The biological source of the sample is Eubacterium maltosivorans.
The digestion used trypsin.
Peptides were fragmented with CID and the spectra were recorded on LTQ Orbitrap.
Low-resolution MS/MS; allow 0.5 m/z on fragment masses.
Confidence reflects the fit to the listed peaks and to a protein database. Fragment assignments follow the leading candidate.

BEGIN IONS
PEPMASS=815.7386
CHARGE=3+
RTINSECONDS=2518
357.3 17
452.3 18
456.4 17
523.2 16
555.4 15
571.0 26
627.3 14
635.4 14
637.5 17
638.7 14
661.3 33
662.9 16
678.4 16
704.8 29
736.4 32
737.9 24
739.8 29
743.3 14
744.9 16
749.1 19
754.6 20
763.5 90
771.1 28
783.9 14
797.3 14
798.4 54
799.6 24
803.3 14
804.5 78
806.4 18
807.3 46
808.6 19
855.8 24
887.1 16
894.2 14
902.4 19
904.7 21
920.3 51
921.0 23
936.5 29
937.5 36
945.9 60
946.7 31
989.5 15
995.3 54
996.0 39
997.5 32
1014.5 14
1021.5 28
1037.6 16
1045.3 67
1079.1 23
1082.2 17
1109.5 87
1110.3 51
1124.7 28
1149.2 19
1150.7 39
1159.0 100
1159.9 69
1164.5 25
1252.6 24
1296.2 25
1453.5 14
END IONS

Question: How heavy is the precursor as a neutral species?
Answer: It comes to 2444.194 Da, via (m/z − 1.00728) × 3.

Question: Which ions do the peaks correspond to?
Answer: y3 +YNR 452.3 | y4 +A 523.2 | y5 +N 637.5 | y6 +V 736.4 | y7 +A 807.3 | y8 +E 936.5 | y9 +T 1037.6 | y10 +S 1124.7 | y14^2 763.5 | y17^2 +SYD 945.9 | y18^2 +V 995.3 | y19^2 +V 1045.3 | y20^2 +E 1109.5 | y21^2 +V 1159.0 | b3 +KVE 357.3 | b4 +V 456.4 | b5 +V 555.4 | b8 +SYD 920.3 | b9 +T 1021.5 | b12^2 +KGD 661.3 | b13^2 +S 704.8 | b16^2 +TEA 855.8 | b16^3 571.0 | b19^2 +VNA 997.5 | b20^2 +Y 1079.1 | y16^2 or b8-H2O 902.4

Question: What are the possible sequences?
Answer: {"KVEVVSYDTKGDSTEAVNAYNR": "confident, 99%"}

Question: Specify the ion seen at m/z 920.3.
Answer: The ion b8 gives the peak at m/z 920.3; it corresponds to the first 8 residues (KVEVVSYD), charge 1+.

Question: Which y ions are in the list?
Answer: y3, y4, y5, y6, y7, y8, y9, y10, y14, y17, y18, y19, y20 and y21.

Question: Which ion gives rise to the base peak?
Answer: m/z 1159.0, ion y21^2, the last 21 residues (VEVVSYDTKGDSTEAVNAYNR), charge 2+.

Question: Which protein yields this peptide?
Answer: Amino acid-binding protein (CPZ25_019040, A0A4P9CEZ6), residues 76 to 97.